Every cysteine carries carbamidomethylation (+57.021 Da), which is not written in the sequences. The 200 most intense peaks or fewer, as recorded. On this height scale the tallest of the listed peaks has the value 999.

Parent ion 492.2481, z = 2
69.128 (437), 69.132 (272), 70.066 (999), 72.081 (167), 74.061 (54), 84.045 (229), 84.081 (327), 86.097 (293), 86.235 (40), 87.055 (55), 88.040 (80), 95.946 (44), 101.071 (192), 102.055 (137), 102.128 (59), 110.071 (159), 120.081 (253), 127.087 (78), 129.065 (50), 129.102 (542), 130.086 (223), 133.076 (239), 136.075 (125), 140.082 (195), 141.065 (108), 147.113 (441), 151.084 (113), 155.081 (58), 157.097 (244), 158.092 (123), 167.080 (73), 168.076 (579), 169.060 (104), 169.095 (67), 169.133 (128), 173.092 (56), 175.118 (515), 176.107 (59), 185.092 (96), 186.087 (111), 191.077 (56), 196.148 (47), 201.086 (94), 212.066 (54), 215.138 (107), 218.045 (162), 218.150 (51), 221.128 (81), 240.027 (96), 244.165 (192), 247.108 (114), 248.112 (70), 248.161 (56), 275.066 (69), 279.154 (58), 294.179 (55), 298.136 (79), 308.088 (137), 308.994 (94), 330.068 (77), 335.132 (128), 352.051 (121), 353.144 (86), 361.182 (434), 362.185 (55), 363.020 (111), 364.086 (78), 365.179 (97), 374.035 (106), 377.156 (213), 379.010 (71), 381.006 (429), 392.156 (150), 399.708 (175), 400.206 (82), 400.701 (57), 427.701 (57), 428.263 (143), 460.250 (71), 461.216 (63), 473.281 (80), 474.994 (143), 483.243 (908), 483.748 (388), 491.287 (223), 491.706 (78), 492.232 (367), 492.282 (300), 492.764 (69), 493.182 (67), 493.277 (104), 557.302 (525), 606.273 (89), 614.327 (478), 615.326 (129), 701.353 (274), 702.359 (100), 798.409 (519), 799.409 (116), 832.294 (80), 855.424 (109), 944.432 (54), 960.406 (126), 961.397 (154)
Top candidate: QGPSGPVGER
How sure: almost certain
Elemental formula: C40H66N14O15; Monoisotopic mass: 982.4832 Da; Error: -1.6 ppm; Share of listed intensity explained: 48%; Bonds covered: 8 of 9; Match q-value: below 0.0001; Species: Danio rerio; Precursor neutral mass: 982.482 Da; Residues the ladder does not order: G8-E9
Identified fragments: 70.07 (immonium P), 72.08 (immonium V), 84.05 (immonium E-H2O), 101.07 (a1), 102.06 (immonium E), 127.09 (int GP-CO), 129.10 (int VG-CO), 155.08 (int GP), 157.10 (int VG), 158.09 (a2), 167.08 (int PS-H2O), 168.08 (b2-H2O), 169.06 (b2-NH3), 175.12 (y1), 185.09 (int PS), 186.09 (b2), 279.15 (y5^2), 353.14 (b4-NH3), 361.18 (y3), 362.19 (y3 13C), 399.71 (y8^2), 400.21 (y8^2 13C), 460.25 (y4), 483.24 (precursor-H2O^2), 483.75 (precursor-H2O^2 13C), 557.30 (y5), 614.33 (y6), 615.33 (y6 13C), 701.35 (y7), 702.36 (y7 13C), 798.41 (y8), 799.41 (y8 13C), 855.42 (y9)

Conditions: The sample under study is from Danio rerio. Experimental condition: material: whole brain homogenate. Enzymatic digestion was performed using trypsin. The instrument was Q Exactive.